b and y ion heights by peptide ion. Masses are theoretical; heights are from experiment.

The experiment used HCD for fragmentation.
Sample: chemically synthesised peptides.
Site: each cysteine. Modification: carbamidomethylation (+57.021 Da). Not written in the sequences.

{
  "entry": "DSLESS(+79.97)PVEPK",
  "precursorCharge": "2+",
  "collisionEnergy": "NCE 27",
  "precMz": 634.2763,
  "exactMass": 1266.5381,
  "MZ": [147.113, 203.066, 244.166, 316.150, 373.208, 445.193, 533.247, 569.329, 736.328, 823.360, 952.402, 1024.387, 1065.486],
  "height": [20, 26, 100, 21, 17, 22, 27, 41, 14, 89, 46, 5, 21],
  "annotation": ["y1", "b2", "y2", "b3", "y3", "b4", "y9++", "y5", "y6", "y7", "y8", "b9", "y9"]
}

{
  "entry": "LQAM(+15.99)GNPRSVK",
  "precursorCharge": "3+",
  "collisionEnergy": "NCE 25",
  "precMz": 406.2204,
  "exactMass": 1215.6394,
  "MZ": [147.113, 242.150, 293.687, 313.187, 379.219, 452.737, 488.256, 552.285, 586.367, 700.410, 757.432],
  "height": [5, 19, 1, 2, 5, 12, 100, 26, 8, 1, 10],
  "annotation": ["y1", "b2", "y5++", "b3", "y7++", "y8++", "y9++", "y10++", "y5", "y6", "y7"]
}

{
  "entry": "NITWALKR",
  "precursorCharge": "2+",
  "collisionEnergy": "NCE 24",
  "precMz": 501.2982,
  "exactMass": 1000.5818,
  "MZ": [175.119, 228.134, 303.214, 329.182, 337.211, 387.735, 416.298, 444.277, 487.335, 586.298, 673.414, 699.382, 774.462],
  "height": [6, 39, 3, 11, 2, 41, 6, 11, 18, 2, 30, 1, 100],
  "annotation": ["y1", "b2", "y2", "b3", "y5++", "y6++", "y3", "y7++", "y4", "b5", "y5", "b6", "y6"]
}